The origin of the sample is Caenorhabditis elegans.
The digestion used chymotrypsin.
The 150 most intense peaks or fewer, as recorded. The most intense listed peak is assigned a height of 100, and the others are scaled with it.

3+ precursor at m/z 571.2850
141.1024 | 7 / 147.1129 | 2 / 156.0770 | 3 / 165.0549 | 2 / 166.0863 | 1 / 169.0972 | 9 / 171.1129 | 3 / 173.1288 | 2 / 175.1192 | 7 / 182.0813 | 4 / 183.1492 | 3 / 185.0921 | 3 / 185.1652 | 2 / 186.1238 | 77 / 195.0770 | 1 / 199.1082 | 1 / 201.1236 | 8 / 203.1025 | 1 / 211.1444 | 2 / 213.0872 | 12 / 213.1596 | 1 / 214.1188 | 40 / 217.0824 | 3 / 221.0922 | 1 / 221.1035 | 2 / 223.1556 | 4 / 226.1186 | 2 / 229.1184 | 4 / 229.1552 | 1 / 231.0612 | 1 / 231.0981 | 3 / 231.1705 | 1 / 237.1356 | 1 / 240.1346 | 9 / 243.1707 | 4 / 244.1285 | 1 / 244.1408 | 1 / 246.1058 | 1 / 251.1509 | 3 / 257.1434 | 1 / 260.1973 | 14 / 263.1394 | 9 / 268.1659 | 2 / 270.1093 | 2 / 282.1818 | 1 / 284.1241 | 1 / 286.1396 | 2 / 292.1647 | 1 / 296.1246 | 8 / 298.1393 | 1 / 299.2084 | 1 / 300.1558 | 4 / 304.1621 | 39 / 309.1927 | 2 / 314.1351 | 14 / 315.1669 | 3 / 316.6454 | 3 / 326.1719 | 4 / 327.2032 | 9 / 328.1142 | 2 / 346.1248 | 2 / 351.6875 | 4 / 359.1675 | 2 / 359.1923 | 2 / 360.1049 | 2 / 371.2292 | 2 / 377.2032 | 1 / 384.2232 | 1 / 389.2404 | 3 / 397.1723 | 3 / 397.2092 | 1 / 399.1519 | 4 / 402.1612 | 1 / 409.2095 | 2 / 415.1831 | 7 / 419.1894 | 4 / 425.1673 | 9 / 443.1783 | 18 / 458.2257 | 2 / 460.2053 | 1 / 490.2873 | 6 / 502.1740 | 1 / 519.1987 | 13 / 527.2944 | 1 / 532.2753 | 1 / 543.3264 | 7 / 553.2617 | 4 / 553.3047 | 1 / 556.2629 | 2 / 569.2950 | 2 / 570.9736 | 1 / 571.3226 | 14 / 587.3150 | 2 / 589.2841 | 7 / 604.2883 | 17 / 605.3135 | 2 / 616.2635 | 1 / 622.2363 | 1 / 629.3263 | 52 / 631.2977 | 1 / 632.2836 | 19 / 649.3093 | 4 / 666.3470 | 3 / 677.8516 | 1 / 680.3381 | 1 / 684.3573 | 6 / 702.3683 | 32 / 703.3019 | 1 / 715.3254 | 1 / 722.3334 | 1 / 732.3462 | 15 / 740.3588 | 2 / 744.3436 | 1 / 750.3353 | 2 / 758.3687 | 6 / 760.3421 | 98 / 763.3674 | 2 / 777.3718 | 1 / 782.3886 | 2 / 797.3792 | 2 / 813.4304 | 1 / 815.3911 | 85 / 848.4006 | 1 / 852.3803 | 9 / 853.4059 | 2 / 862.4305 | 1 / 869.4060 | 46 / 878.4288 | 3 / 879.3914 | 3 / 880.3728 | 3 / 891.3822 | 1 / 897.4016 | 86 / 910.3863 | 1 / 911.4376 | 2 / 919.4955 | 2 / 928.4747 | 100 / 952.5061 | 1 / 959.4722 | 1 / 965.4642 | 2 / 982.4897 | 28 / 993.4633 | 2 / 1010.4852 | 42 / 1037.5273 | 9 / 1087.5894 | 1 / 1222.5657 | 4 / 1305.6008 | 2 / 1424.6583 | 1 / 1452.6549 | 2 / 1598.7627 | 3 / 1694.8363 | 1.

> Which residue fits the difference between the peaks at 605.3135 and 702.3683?
Peak-to-peak difference 97.0548; matches proline (P), residue mass 97.0528.

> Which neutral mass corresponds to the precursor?
1710.833 Da; that is (m/z − 1.00728) times 3.

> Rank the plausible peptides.
SRDC[Carbamidomethyl]IQHIPDTEKL (0.99)

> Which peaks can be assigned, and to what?
237.1356 is y4-NH3^2+, 243.1707 is y2-NH3, 244.1408 is b2, 260.1973 is y2, 296.1246 is int PDT-H2O, 314.1351 is int PDT, 316.6454 is b5^2+, 326.1719 is int IPD, 328.1142 is int DTE-H2O, 346.1248 is int DTE, 351.6875 is y6^2+, 359.1675 is b3, 359.1923 is int TEK, 371.2292 is y3-H2O, 389.2404 is y3, 443.1783 is int PDTE, 490.2873 is y4, 502.1740 is b4-NH3, 519.1987 is b4, 532.2753 is y9-NH3^2+, 604.2883 is a5, 605.3135 is y5, 632.2836 is b5, 684.3573 is y6-H2O, 702.3683 is y6, 732.3462 is a6, 760.3421 is b6, 869.4060 is a7, 879.3914 is b7-H2O, 880.3728 is b7-NH3, 897.4016 is b7, 952.5061 is y8, 982.4897 is a8, 993.4633 is b8-NH3, 1010.4852 is b8, 1222.5657 is b10, 1305.6008 is b11-H2O, 1424.6583 is a12, 1452.6549 is b12